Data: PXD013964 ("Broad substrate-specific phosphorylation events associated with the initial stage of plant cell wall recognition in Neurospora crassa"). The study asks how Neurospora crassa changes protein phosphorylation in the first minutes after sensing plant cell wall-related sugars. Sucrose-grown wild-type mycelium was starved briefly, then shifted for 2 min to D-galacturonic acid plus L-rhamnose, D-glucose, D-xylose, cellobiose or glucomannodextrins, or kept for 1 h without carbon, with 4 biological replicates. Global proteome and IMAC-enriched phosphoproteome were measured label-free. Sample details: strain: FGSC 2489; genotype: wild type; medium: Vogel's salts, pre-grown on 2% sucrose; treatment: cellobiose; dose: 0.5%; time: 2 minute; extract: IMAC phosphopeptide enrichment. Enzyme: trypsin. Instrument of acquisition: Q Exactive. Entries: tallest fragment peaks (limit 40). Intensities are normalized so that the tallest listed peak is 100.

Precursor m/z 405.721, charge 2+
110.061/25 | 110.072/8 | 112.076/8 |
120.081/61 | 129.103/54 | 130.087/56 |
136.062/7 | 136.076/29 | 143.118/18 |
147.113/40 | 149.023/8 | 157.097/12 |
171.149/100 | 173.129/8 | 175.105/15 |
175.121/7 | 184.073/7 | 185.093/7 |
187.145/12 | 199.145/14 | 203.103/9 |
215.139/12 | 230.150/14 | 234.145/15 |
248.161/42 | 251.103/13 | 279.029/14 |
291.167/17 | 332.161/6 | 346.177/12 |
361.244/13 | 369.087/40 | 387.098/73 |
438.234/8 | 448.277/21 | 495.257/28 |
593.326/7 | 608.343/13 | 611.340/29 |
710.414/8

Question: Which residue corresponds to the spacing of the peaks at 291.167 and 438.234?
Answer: Gap: 147.067 | Match: phenylalanine (F) | Residue mass: 147.068

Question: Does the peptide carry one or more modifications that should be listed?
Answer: No modifications to list.

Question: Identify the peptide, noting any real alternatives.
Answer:
1. TTIGFGSK (99%)

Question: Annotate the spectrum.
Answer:
m/z 120.081: imm(F)
m/z 129.103: y1-H2O
m/z 130.087: y1-NH3
m/z 147.113: y1
m/z 185.093: b2-H2O
m/z 203.103: b2
m/z 234.145: y2
m/z 291.167: y3
m/z 438.234: y4
m/z 495.257: y5
m/z 608.343: y6